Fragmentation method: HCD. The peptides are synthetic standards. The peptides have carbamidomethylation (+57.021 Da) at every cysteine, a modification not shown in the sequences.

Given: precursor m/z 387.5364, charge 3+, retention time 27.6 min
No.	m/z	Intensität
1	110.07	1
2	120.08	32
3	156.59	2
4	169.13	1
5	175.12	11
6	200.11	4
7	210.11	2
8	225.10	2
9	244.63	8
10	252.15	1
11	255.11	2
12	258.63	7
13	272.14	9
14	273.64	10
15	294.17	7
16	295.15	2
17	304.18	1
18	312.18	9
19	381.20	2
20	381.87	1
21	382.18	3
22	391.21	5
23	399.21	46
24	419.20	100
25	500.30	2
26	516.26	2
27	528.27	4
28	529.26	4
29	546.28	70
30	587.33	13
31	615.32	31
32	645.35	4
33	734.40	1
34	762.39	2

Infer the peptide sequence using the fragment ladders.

Precursor at m/z 387.5364 and 3+, hence neutral mass 1159.587 Da.

We read the y series from the C-terminus, starting from water plus a proton (19.018):
y1 175.12: +156.10 = R
y2 312.18: +137.06 = H
y3 399.21: +87.03 = S
y4 546.28: +147.07 = F
y5 645.35: +99.07 = V
Step from the final y ion to the whole peptide (MH+): 515.24 = an unread stretch

b-ion series, N-terminus onward, starting at 1.007 (a proton):
b2 272.14: +271.13 = possibly D + R
b3 419.20: +147.06 = F
b4 516.26: +97.06 = P
b5 615.32: +99.06 = V
b6 762.39: +147.07 = F
From the last b ion up to MH+ less water: 380.19 = an unread stretch

Reading, N- to C-terminus: <271.13>FPVFSHR (unresolved stretches are given as masses).

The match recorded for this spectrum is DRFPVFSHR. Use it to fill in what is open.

271.13 = DR (calculated 271.128)
Whole peptide: calculated 1159.589 Da, measured 1159.587.

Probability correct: 99%
What each peak is: 175.12 = y_1 | 312.18 = y_2 | 156.59 = y_2 2+ | 399.21 = y_3 | 200.11 = y_3 2+ | 546.28 = y_4 | 273.64 = y_4 2+ | 645.35 = y_5 | 272.14 = b_2 | 419.20 = b_3 | 210.11 = b_3 2+ | 516.26 = b_4 | 258.63 = b_4 2+ | 615.32 = b_5 | 762.39 = b_6 | 294.17 = y_2-H2O | 295.15 = y_2-NH3 | 381.20 = y_3-H2O | 382.18 = y_3-NH3 | 528.27 = y_4-H2O | 529.26 = y_4-NH3 | 255.11 = b_2-NH3 | 391.21 = a_3 | 587.33 = a_5 | 734.40 = a_6 | 225.10 = SH internal | 304.18 = RF internal | 500.30 = RFPV internal | 110.07 = Imm-H | 120.08 = Imm-F